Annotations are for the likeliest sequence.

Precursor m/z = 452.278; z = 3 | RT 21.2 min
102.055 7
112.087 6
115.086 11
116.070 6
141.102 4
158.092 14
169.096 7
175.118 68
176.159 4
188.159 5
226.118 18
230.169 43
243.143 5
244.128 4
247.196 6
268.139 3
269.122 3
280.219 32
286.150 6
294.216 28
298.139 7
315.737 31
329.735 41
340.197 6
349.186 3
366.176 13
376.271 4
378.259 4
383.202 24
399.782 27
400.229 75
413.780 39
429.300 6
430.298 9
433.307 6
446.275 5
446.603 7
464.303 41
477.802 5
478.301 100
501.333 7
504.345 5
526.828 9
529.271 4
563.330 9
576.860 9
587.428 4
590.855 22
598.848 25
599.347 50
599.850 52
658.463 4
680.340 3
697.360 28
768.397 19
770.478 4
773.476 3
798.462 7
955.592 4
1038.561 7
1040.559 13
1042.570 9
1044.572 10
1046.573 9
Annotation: 175.118 is y1 +R, 400.229 is y3 +PQ, 529.271 is y4 +E, 697.360 is y6 +PA, 349.186 is y6^2, 768.397 is y7 +A, 587.428 is b1 +[TMT6plex]-K[TMT6plex], 294.216 is b1^2, 658.463 is b2 +A, 329.735 is b2^2, 378.259 is b3^2 +P, 413.780 is b4^2 +A, 955.592 is b5 +E, 478.301 is b5^2, 526.828 is b6^2 +P, 590.855 is b7^2 +Q, 158.092 is y1-17, 286.150 is y2-17, 383.202 is y3-17, 680.340 is y6-17, 446.275 is precursor-18^3, 446.603 is precursor-17^3, 141.102 is internal AP-28, 169.096 is internal AP, 226.118 is internal PQ, 298.139 is internal PAE, 102.055 is E immonium, 112.087 is R-17 immonium, 230.169 is intact tag
What it could be:
1. [TMT6plex]-K[TMT6plex]APAEPQR (probable, 90%)
Mods: a TMT 6/10/11-plex tag on the N-terminus and a TMT 6/10/11-plex tag on K1 | Formula: C54[13C]8H105N15[15N]2O16 | Calculated mass: 1353.8134 Da | Share of listed intensity explained: 58% | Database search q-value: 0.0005 | Measured neutral mass: 1353.812 Da

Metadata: The proteins underwent trypsin digestion. Ions fragmented via HCD.